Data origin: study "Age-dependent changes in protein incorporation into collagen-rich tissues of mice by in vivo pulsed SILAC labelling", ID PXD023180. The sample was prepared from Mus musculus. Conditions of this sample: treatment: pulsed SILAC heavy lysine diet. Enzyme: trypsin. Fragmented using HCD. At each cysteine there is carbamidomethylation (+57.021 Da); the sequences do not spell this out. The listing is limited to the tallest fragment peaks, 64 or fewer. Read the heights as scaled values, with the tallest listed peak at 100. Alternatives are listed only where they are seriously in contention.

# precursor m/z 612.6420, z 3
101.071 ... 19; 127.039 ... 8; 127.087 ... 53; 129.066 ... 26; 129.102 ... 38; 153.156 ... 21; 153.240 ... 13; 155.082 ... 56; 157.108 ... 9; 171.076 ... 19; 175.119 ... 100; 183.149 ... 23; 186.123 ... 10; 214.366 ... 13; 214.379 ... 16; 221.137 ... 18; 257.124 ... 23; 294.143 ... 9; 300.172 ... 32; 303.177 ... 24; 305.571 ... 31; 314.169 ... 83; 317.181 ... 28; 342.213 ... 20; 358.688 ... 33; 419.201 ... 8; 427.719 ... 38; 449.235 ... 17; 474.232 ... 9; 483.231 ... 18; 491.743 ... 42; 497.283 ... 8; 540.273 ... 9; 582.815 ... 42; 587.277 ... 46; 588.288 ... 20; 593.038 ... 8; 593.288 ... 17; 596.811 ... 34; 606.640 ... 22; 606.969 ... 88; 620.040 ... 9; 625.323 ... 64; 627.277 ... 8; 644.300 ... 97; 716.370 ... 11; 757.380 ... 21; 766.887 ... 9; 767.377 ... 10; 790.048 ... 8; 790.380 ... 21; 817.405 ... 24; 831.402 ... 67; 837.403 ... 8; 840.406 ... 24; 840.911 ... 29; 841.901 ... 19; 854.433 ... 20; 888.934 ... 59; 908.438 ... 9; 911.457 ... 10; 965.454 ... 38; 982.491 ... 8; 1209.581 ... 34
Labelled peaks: none made
Top hit: not identified
Measured neutral mass: 1834.904 Da